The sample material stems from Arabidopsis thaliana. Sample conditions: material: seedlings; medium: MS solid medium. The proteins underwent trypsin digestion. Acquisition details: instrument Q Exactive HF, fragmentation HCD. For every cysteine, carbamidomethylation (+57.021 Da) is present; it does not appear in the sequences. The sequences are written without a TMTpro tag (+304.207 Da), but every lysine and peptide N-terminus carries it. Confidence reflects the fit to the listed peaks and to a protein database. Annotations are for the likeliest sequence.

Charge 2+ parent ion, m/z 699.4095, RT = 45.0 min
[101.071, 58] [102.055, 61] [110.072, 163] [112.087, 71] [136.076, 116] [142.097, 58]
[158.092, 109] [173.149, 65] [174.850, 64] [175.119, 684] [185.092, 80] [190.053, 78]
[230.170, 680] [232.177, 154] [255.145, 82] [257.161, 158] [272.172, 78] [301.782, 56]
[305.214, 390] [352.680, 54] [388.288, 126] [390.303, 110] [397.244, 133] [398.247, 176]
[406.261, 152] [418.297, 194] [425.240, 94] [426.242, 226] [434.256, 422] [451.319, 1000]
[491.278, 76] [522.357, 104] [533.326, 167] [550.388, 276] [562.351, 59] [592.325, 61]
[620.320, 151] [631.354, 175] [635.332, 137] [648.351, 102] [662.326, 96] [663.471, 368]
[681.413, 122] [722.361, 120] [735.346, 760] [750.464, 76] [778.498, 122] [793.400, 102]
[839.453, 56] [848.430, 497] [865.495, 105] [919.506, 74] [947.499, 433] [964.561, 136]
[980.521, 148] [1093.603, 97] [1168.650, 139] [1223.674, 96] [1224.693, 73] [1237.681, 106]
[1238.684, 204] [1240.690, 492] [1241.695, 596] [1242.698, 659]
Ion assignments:
ion	m/z
y(1) +K	451.319
y(2) +V	550.388
y(3) +L	663.471
y(4) +D	778.498
y(6) +GE	964.561
b(1) +E	434.256
b(2) +G	491.278
b(3) +E	620.320
b(4) +D	735.346
b(5) +L	848.430
b(6) +V	947.499
a(1)	406.261
a(3)	592.325
a(6)	919.506
imm E	102.055
whole tag	305.214
Best candidate: EGEDLVK
Assignment confidence: 0.99
PTMs: only the fixed ones
Precursor error: -1.0 ppm
Bond coverage: 6 of 6
Observed mass: 1396.804 Da